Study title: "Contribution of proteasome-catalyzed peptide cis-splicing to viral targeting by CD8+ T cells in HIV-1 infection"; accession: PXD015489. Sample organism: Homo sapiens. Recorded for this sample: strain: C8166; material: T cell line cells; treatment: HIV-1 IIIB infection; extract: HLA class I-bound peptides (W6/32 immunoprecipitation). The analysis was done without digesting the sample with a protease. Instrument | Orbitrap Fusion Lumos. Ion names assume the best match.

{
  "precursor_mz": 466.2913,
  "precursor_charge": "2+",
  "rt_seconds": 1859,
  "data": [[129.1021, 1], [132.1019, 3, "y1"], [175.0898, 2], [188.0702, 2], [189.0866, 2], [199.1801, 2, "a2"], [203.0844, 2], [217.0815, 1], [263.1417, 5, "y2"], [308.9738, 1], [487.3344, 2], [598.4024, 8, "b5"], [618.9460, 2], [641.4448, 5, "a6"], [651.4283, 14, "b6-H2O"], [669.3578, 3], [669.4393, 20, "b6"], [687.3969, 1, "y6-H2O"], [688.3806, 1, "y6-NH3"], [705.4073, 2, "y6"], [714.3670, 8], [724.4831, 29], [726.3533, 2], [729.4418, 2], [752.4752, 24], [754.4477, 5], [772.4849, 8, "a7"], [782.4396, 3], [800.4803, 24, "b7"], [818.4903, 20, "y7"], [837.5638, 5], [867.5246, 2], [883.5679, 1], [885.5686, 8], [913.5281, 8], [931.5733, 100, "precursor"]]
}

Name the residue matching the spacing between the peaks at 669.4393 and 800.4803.
The step is 131.0410; methionine (M) has residue mass 131.0405 and matches it.

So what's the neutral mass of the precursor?
In daltons, 930.568, from (m/z − 1.00728) × 2.

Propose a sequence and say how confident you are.
LLRSKAML, very high, 99%

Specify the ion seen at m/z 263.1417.
You are looking at y2 at m/z 263.1417, which corresponds to the last 2 residues (ML), charge 1+.

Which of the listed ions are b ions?
b5, b6 and b7.

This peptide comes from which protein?
Microtubule-actin cross-linking factor 1, isoforms 1/2/3/4/5 (MACF1, Q9UPN3), residues 4947 to 4954.

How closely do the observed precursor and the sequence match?
That is an error of -0.4 ppm, since the calculated m/z is 466.2915.